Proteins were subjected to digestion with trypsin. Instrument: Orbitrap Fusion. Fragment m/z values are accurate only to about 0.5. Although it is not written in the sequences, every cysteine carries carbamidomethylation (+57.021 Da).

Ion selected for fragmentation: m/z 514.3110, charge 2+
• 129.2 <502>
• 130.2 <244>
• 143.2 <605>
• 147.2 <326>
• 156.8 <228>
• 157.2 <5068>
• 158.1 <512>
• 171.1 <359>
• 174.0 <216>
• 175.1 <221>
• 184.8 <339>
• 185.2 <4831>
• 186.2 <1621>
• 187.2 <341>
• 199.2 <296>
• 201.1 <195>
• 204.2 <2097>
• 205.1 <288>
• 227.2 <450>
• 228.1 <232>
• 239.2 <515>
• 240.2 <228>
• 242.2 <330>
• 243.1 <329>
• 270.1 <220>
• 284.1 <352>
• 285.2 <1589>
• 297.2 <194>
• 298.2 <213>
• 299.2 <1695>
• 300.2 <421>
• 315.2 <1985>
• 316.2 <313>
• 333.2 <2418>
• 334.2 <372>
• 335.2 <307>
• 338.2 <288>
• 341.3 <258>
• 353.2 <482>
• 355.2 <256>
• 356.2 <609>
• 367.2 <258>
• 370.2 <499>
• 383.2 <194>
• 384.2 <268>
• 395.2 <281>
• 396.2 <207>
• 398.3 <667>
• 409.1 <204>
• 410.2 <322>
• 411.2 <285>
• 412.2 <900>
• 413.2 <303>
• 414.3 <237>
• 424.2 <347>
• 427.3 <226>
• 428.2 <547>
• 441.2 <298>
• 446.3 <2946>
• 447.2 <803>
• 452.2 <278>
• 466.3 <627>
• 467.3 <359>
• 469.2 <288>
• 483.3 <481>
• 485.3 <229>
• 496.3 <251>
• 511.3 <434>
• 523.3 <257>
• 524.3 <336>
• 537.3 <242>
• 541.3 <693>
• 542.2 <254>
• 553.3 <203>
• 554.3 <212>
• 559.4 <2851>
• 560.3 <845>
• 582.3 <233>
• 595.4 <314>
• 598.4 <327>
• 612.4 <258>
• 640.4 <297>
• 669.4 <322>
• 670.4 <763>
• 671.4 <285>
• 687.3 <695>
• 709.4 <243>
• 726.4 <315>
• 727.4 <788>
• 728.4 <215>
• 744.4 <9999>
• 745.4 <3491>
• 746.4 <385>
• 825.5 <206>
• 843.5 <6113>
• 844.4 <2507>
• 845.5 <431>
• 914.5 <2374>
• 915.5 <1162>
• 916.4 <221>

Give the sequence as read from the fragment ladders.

Precursor at m/z 514.3110 and 2+, hence neutral mass 1026.607 Da.

For the y series, read from the C-terminus and start from water plus a proton (19.018):
y1 147.2: +128.2 = K/Q
y2 204.2: +57.0 = G
y3 333.2: +129.0 = E
y4 446.3: +113.1 = L/I
y5 559.4: +113.1 = L/I
y6 687.3: +127.9 = K/Q
y7 744.4: +57.1 = G
y8 843.5: +99.1 = V
y9 914.5: +71.0 = A
The whole peptide (MH+) lies 113.1 above the last y ion, matching L/I

b series, read from the N-terminus, beginning at a proton (1.007):
b2 185.2: +184.2 = a gap, perhaps A + L/I, or P + S
b3 284.1: +98.9 = V
b4 341.3: +57.2 = G
b5 469.2: +127.9 = K/Q
b6 582.3: +113.1 = L/I

The match is LAVGQLLEGK (calculated mass 1026.607 Da). The mass differences alone cannot distinguish L from I or K from Q.

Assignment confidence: high, 99%
Peak identities: 147.2 y(1), 204.2 y(2), 333.2 y(3), 446.3 y(4), 559.4 y(5), 687.3 y(6), 744.4 y(7), 843.5 y(8), 914.5 y(9), 185.2 b(2), 284.1 b(3), 341.3 b(4), 469.2 b(5), 582.3 b(6), 315.2 y(3)-H2O, 428.2 y(4)-H2O, 541.3 y(5)-H2O, 669.4 y(6)-H2O, 670.4 y(6)-NH3, 726.4 y(7)-H2O, 727.4 y(7)-NH3, 825.5 y(8)-H2O, 157.2 a(2), 447.2 y(4) isotope, 560.3 y(5) isotope, 671.4 y(6)-NH3 isotope, 728.4 y(7)-NH3 isotope, 745.4 y(7) isotope, 844.4 y(8) isotope, 915.5 y(9) isotope